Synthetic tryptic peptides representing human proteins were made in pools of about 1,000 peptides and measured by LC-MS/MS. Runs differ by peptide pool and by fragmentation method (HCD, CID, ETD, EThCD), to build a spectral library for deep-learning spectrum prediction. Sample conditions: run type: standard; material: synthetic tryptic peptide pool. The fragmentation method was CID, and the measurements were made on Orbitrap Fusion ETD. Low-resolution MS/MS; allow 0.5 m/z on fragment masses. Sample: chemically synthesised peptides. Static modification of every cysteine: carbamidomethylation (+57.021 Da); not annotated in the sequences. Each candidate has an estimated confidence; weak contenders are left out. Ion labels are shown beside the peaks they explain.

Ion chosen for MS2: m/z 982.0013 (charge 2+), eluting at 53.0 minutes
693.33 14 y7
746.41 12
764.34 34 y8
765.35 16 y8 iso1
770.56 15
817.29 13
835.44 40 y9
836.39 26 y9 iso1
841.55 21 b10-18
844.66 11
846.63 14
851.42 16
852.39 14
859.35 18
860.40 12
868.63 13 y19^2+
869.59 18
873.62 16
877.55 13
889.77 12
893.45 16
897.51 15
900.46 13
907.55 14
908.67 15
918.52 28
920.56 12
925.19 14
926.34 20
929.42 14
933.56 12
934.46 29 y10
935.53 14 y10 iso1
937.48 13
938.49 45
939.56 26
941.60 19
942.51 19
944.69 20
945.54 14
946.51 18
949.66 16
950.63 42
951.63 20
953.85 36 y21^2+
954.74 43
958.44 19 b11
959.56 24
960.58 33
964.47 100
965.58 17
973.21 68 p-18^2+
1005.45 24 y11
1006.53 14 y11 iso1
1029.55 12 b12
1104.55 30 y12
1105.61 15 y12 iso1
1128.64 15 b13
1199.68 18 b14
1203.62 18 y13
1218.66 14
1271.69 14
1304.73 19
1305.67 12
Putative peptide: GLGGYGAALVVAVAAM[+15.9949]GDAGAR
Chance of being right: 90%
Molecular formula: C84H139N25O27S
Precursor mass error: -5.7 ppm
Measured neutral mass: 1961.988 Da
Stretches of unproven order: L2-G3, G4-L9, M16-R22